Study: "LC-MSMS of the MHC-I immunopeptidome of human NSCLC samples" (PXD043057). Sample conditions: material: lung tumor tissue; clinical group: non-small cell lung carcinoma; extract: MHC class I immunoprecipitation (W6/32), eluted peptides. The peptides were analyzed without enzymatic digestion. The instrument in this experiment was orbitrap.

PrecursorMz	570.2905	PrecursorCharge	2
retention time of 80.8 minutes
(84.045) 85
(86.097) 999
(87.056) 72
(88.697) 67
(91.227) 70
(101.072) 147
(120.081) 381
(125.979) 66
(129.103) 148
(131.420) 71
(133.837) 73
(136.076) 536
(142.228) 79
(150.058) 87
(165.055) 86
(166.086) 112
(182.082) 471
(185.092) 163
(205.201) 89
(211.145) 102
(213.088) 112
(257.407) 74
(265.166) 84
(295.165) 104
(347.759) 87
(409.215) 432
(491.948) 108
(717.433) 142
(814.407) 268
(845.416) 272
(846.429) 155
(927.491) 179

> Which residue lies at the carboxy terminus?
Y (tyrosine).

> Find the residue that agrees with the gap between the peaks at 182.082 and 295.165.
The distance between the peaks is 113.083, which fits the residue mass of leucine or isoleucine (L/I), 113.084.

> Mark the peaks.
84.05 immonium E-H2O
86.10 immonium L/I
120.08 immonium F
136.08 immonium Y
182.08 y1
185.09 a2
211.15 internal PL
213.09 b2
295.17 y2
814.41 y6
845.42 b7
927.49 y7

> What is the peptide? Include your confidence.
DPLERSFLY
How sure: 98%

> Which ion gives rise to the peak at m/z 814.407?
The peak at m/z 814.407 is assigned to y6, which represents the last 6 residues (ERSFLY), charge 1+.

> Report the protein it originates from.
Retinoic acid-induced protein 1 (RAI1, Q7Z5J4), residues 523 to 531.

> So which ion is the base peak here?
The signal at m/z 86.097 is annotated immonium L/I: the immonium ion of leucine or isoleucine.

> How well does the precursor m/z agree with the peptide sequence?
The calculated m/z is 570.2902, so the error is +0.5 ppm.